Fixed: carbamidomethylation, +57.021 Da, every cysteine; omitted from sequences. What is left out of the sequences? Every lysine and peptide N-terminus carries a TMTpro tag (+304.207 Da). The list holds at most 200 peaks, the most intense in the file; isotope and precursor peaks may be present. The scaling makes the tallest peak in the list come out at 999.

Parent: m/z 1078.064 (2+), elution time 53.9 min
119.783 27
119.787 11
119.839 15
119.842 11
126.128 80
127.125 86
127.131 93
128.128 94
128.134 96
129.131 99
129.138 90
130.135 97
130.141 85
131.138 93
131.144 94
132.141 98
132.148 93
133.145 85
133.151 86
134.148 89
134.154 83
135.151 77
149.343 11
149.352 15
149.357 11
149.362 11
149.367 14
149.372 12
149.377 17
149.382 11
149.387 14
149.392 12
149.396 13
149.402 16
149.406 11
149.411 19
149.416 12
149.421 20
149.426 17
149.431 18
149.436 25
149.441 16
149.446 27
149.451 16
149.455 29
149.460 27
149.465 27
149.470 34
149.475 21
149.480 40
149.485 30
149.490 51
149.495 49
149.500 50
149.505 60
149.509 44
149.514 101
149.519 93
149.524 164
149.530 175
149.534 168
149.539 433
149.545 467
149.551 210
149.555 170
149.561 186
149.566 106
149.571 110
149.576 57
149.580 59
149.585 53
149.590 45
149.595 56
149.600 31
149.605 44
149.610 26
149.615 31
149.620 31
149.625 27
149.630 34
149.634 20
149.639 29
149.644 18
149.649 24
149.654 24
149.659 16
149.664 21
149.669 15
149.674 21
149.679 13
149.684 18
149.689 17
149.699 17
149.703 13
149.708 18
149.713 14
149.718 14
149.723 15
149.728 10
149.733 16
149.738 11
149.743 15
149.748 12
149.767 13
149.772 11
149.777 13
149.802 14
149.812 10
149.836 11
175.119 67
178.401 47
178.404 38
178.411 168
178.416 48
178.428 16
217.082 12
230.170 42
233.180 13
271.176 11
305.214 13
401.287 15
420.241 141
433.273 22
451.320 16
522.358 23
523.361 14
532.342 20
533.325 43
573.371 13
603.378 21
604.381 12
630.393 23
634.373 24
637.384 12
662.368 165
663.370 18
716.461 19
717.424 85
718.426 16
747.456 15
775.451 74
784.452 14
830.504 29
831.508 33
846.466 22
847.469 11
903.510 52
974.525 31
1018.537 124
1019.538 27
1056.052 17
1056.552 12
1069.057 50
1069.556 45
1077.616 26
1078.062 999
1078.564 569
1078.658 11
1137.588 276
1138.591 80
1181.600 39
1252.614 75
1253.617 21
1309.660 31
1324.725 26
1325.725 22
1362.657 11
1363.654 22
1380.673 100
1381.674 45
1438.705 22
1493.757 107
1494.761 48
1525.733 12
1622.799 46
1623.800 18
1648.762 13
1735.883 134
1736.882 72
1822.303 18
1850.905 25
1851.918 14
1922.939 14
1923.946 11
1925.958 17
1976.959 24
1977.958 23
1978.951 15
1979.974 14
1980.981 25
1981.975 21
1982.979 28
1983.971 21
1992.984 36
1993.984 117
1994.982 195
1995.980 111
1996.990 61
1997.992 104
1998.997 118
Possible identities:
#1 DLEIQDYQESGATLIR (prob. 0.99)
Modifications: only the fixed ones | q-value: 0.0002 | Source protein: Non-homologous end-joining factor 1 (NHEJ1, Q9H9Q4) | Species: Homo sapiens | Residues the ladder does not order: A12-T13
Annotated peaks: 1078.06 = precursor(2+), 1078.56 = precursor(2+) M+1, 1137.59 = y10, 662.37 = b3, 420.24 = b1, 1735.88 = y15, 1018.54 = b6, 1493.76 = y13, 1380.67 = y12, 129.13 = tag reporter, 132.14 = tag reporter, 130.14 = tag reporter, 128.13 = tag reporter, 128.13 = tag reporter, 131.14 = tag reporter, 131.14 = tag reporter, 127.13 = tag reporter, 132.15 = tag reporter, 129.14 = tag reporter, 134.15 = tag reporter, 127.13 = tag reporter, 133.15 = tag reporter, 130.14 = tag reporter, 717.42 = y7, 133.15 = tag reporter, 134.15 = tag reporter, 126.13 = tag reporter, 1138.59 = y10 M+1, 135.15 = tag reporter, 1252.61 = y11, 775.45 = b4, 1736.88 = y15 M+1, 175.12 = y1, 903.51 = b5, 1069.06 = precursor-H2O(2+), 1494.76 = y13 M+1, 1622.80 = y14, 1381.67 = y12 M+1, 1069.56 = precursor-H2O(2+) M+1, 533.33 = b2, 1181.60 = b7, 974.53 = y9, 1309.66 = b8, 1019.54 = b6 M+1, 1850.91 = b14-NH3, 634.37 = a3, 630.39 = y6, 1438.71 = b9, 1363.65 = y12-NH3, 846.47 = y8, 1253.62 = y11 M+1, 1623.80 = y14 M+1, 663.37 = b3 M+1, 718.43 = y7 M+1, 747.46 = a4, 401.29 = y3, 1851.92 = b14-NH3 M+1, 305.21 = intact tag, 573.37 = y5, 1525.73 = b10, 847.47 = y8 M+1, 271.18 = y2-NH3, 1362.66 = y12-H2O

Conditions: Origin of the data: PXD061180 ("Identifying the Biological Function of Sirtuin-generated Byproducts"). Taxonomy: Homo sapiens. Sample details: strain: HCT116; material: cell lysate; extract: soluble fraction after 48-58 °C heat gradient; multiplexed treatments: water control, O-acetyl-ADP-ribose, ADP-ribose, nicotinamide, NAD, AMP (1 mM each). Protein cleavage by trypsin. Spectra from Orbitrap Fusion Lumos, fragmentation method HCD.